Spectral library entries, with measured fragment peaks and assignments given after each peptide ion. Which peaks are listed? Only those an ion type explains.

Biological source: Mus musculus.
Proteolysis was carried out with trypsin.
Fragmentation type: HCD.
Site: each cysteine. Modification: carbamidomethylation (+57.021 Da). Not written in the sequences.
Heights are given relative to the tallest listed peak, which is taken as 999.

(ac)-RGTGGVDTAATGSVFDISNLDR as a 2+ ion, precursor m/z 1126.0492
'158.093' '38' y1-NH3; '175.119' '676' y1;
'199.120' '37' b1; '587.282' '47' b13²⁺;
'604.305' '76' y5; '685.325' '999' b7;
'717.388' '874' y6; '832.416' '52' y7;
'857.417' '42' b9; '928.457' '59' b10;
'979.482' '48' y8; '1029.498' '51' b11;
'1117.052' '452' p-H2O²⁺; '1117.540' '693' p-NH3²⁺;
'1173.569' '40' b13; '1222.606' '67' y11;
'1272.620' '71' b14; '1323.644' '68' y12;
'1394.696' '68' y13; '1419.694' '41' b15;
'1465.730' '53' y14; '1534.714' '616' b16;
'1566.776' '576' y15; '1647.818' '58' b17;
'1681.792' '44' y16; '2053.007' '45' y21;
'2076.984' '312' b21
Chance of being right: 0.85